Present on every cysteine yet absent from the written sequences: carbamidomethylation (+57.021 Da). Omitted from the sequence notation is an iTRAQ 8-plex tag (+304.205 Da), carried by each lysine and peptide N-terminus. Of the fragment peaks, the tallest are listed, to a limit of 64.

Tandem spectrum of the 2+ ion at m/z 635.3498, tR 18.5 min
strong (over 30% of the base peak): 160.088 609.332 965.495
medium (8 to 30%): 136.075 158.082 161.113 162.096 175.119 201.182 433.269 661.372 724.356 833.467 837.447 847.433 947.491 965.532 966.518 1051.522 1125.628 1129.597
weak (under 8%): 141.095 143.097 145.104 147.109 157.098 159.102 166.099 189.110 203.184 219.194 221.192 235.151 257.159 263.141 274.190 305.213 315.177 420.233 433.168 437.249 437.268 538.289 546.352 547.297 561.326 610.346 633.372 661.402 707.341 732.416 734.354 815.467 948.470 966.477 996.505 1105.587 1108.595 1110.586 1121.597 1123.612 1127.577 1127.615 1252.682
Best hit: QIDATYVR
Reliability: 0.90
Modifications: only the fixed ones
Formula: C49[13C]7H92N15[15N]O17
Calculated mass: 1268.7032 Da
Precursor error: -14.3 ppm
Share of listed intensity explained: 33%
Bond coverage: 7 of 7
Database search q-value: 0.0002
Protein: Protein phosphatase 1 regulatory subunit 7 (Ppp1r7, Q3UM45)
Species: Mus musculus
Measured neutral mass: 1268.685 Da
Fragment annotation:
175.12: y1
274.19: y2
437.25: y3
538.29: y4
609.33: y5
724.36: y6
837.45: y7
433.27: b1
546.35: b2
661.37: b3
732.42: b4
833.47: b5
996.51: b6
257.16: y2-17
707.34: y6-17
815.47: b5-18
633.37: a3
136.08: imm(Y)
305.21: tag ion

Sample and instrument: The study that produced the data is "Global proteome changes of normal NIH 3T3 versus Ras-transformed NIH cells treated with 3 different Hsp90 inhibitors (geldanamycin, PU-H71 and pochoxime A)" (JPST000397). Sample origin: Mus musculus. Conditions of this sample: material: cultured fibroblast cells; time: 24 h treatment; medium: DMEM with 10% fetal bovine serum; mixed in run: normal NIH-3T3 and Ras-transformed NIH-3T3 cells treated with vehicle (DMSO), geldanamycin, PU-H71 or pochoxime A. Proteins were subjected to digestion with trypsin. Run on TripleTOF 5600.